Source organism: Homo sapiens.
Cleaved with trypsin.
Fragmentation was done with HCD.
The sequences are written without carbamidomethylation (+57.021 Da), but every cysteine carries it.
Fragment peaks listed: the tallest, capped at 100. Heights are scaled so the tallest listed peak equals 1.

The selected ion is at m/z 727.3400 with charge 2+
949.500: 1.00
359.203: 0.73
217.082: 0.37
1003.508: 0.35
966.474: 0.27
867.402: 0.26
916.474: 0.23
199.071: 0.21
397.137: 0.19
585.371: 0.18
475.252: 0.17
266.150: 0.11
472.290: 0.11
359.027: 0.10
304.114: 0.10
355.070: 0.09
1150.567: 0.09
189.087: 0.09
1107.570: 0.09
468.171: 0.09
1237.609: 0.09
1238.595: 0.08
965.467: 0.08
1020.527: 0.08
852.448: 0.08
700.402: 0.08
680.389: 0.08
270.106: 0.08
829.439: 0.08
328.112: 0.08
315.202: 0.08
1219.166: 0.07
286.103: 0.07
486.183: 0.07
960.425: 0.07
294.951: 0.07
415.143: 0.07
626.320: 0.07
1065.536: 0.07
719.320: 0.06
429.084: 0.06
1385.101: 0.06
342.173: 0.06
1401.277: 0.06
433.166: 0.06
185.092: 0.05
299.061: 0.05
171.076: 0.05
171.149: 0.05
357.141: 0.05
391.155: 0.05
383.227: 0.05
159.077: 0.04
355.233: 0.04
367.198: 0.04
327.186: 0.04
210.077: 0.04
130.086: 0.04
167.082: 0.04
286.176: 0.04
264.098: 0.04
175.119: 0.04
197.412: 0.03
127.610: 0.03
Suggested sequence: SESFSSEDLIPSR
Conf.: 0.90
Also possible: -
Modified residues: none
Molecular formula: C61H96N16O25
Mass error: -5.4 ppm
Intensity explained: 39%
Cleavages seen: 10 of 12
Protein match: Protein Daple (CCDC88C, Q9P219)
Location: 1599-1611
Measured neutral mass: 1452.665 Da
Peak labels:
175.119: y1
359.203: y3
472.290: y4
585.371: y5
700.402: y6
829.439: y7
916.474: y8
1003.508: y9
1150.567: y10
1237.609: y11
217.082: b2
304.114: b3
342.173: y3-NH3
199.071: b2-H2O
286.103: b3-H2O
433.166: b4-H2O
189.087: a2